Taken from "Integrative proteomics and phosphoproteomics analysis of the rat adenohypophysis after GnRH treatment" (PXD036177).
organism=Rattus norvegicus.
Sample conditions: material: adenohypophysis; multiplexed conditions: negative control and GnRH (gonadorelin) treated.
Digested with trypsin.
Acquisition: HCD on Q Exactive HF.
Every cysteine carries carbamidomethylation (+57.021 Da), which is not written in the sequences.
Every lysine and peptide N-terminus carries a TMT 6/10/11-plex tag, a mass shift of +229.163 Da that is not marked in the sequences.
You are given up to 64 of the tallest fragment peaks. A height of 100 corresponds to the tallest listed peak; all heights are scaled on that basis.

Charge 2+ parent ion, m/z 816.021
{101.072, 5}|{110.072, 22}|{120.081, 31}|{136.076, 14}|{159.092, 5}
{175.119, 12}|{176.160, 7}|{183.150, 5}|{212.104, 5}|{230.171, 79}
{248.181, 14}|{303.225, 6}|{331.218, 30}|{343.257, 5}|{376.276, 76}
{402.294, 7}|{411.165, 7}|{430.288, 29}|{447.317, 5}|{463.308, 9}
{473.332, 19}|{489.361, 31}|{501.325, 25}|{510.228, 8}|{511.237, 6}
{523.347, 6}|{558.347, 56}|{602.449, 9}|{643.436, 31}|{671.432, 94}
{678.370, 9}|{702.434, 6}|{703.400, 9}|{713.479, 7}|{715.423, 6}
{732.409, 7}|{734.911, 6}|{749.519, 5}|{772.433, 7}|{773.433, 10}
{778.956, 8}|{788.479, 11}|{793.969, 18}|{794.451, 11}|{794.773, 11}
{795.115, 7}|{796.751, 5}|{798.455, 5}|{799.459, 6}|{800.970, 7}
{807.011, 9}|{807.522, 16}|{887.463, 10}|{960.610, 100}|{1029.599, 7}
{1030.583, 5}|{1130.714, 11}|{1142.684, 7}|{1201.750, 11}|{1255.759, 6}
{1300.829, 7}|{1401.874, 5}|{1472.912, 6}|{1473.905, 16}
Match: TVAGIPNFILK (firm)
Elemental formula: C72[13C]8H133N15[15N]2O18; Intensity explained: 67%; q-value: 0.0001
Peaks accounted for:
120.081 imm(F)
212.104 internal-PN
230.171 whole tag
303.225 a1+
331.218 b1+
376.276 y1+
402.294 a2+
430.288 b2+
473.332 a3+
489.361 y2+
501.325 b3+
558.347 b4+
602.449 y3+
643.436 a5+
671.432 b5+
749.519 y4+
807.011 precursor-H2O++
960.610 y6+
1029.599 b8+
1130.714 y8+
1142.684 b9+
1201.750 y9+
1255.759 b10+
1300.829 y10+